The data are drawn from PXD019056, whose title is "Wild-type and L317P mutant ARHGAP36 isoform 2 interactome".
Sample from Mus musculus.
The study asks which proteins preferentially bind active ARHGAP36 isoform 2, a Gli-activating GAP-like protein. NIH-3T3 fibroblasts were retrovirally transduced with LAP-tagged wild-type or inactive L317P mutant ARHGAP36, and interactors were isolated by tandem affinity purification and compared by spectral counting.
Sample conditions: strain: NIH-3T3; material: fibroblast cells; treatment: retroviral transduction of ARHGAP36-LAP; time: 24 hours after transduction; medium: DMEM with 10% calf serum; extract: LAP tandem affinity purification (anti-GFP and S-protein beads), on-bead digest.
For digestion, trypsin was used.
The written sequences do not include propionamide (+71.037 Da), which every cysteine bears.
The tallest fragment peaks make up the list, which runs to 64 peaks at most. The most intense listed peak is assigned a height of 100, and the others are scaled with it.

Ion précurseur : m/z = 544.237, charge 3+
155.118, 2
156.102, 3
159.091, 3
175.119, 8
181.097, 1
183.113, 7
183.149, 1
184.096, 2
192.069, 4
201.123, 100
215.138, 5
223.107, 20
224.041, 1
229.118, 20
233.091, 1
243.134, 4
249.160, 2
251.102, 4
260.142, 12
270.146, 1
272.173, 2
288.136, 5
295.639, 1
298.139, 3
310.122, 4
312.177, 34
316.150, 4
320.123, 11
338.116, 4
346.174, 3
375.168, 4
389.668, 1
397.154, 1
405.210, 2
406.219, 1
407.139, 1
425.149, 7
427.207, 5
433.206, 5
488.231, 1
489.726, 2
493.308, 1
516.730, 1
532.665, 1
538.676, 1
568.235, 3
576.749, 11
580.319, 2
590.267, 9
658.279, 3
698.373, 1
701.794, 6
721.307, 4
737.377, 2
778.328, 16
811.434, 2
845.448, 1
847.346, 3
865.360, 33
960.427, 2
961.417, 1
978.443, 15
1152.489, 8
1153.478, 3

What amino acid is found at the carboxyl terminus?
Arginine (R)

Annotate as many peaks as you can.
- y1, 175.119
- y2, 312.177
- y3, 427.207
- y4, 590.267
- y4++, 295.639
- y5, 721.307
- y6, 778.328
- y6++, 389.668
- y7, 865.360
- y8, 978.443
- y8++, 489.726
- y9, 1152.489
- y9++, 576.749
- y10++, 658.279
- y11++, 701.794
- b2, 229.118
- b3, 316.150
- y7-H2O, 847.346
- y8-H2O, 960.427
- y8-NH3, 961.417
- y9-NH3++, 568.235
- b3-H2O, 298.139
- a2, 201.123
- internal SY-CO, 223.107
- internal SY-H2O, 233.091
- internal SY, 251.102
- internal CL-CO, 260.142
- internal CL, 288.136
- internal YC-CO, 310.122
- internal YC, 338.116
- internal CLS, 375.168
- internal SYC-H2O, 407.139
- internal SYC, 425.149

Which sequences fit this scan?
DLSYCLSGMYDHR
Estimated probability: 99%
Alternatives: none

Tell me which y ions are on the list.
y1, y2, y3, y4, y5, y6, y7, y8, y9, y10 and y11.

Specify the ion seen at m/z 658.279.
The annotation at m/z 658.279 is y10++, which stands for the last 10 residues (YCLSGMYDHR), charge 2+.